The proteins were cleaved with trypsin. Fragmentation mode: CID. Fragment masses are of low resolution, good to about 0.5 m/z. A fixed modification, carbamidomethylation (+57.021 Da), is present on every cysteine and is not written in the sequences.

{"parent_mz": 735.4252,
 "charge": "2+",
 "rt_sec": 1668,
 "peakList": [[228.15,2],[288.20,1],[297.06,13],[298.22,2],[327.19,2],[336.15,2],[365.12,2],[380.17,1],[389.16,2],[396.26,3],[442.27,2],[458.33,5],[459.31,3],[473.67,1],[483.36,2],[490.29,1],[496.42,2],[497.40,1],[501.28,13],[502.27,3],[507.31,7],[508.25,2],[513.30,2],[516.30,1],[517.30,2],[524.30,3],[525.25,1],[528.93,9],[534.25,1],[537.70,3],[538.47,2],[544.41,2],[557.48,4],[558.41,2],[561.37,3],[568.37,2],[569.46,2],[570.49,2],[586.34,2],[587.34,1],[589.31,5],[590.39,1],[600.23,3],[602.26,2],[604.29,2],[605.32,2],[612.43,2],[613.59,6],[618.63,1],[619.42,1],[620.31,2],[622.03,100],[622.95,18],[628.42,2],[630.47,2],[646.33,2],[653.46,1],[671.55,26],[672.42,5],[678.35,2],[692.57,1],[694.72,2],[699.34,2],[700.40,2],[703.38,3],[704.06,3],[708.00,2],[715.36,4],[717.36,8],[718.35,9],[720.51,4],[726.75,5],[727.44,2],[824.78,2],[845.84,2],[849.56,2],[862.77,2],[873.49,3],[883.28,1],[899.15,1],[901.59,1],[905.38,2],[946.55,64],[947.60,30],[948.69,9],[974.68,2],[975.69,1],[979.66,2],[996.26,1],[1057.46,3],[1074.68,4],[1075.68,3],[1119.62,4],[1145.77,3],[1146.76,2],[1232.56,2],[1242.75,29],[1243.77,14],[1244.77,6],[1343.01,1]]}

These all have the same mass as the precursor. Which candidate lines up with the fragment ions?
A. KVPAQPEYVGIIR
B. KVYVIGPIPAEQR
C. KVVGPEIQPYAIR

Pick A, KVPAQPEYVGIIR.

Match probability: 99%
Ions assigned:
622.03  y11++
946.55  y8+
947.60  y8+ iso1
1242.75  y11+
671.55  y12++
1243.77  y11+ iso1
528.93  y9-H2O++
507.31  b5-NH3+
458.33  y4+
1074.68  y9+
720.51  y6+
557.48  y5+
703.38  y6-NH3+
1145.77  y10+
1075.68  y9+ iso1
524.30  b5+
396.26  b4+
1146.76  y10+ iso1
508.25  b5-NH3+ iso1
525.25  b5+ iso1